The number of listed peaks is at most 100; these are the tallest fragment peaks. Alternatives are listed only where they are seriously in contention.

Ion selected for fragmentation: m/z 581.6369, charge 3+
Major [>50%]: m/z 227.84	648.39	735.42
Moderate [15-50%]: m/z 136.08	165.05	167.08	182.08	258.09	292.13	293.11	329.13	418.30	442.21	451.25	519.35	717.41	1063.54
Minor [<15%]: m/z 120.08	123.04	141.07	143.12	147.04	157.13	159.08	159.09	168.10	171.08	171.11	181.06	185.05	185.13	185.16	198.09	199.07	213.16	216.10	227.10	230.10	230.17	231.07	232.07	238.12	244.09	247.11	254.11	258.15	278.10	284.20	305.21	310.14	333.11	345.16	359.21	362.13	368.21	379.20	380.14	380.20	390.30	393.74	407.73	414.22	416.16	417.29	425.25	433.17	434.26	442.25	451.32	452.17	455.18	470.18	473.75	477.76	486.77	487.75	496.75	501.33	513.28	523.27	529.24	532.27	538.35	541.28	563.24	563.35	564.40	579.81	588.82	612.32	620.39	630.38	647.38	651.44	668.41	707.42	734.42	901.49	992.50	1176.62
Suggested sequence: (tmtpro)-LTESPC(cam)ALVASQY
Chance of being right: 99%
PTMs: a TMTpro tag on the N-terminus and carbamidomethylation on C6
Molecular formula: C70[13C]7H124N16[15N]2O25S
Calculated monoisotopic mass: 1741.8881 Da
Share of listed intensity explained: 61%
Observed mass: 1741.889 Da
Assignments: 735.42 = b4, 648.39 = b3, 136.08 = imm. Y, 182.08 = y1, 418.30 = b1, 329.13 = PC(cam)A internal, 717.41 = b4-H2O, 293.11 = y2-NH3, 442.21 = PC(cam)AL internal, 519.35 = b2, 258.09 = PC(cam) internal, 292.13 = y2-H2O, 1063.54 = b7, 305.21 = cleaved tag, 216.10 = SQ internal, 620.39 = a3, 230.10 = PC(cam)-CO internal, 501.33 = b2-H2O, 707.42 = a4, 541.28 = PC(cam)ALV internal, 390.30 = a1, 630.38 = b3-H2O, 159.08 = AS internal, 345.16 = C(cam)AL internal, 185.13 = AL internal, 232.07 = C(cam)A internal, 612.32 = PC(cam)ALVA internal, 1176.62 = b8, 284.20 = ALV internal, 310.14 = y2, 992.50 = b6, 213.16 = LV internal, 171.11 = VA internal, 185.16 = LV-CO internal, 141.07 = AS-H2O internal, 157.13 = AL-CO internal, 416.16 = SPC(cam)A internal, 198.09 = SQ-H2O internal, 143.12 = VA-CO internal

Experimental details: Species: Homo sapiens. Experimental condition: method: TMTpro 18-plex, Orbitrap HCD MS2. Digestion of the proteins employed trypsin. The peptide ions were fragmented by HCD.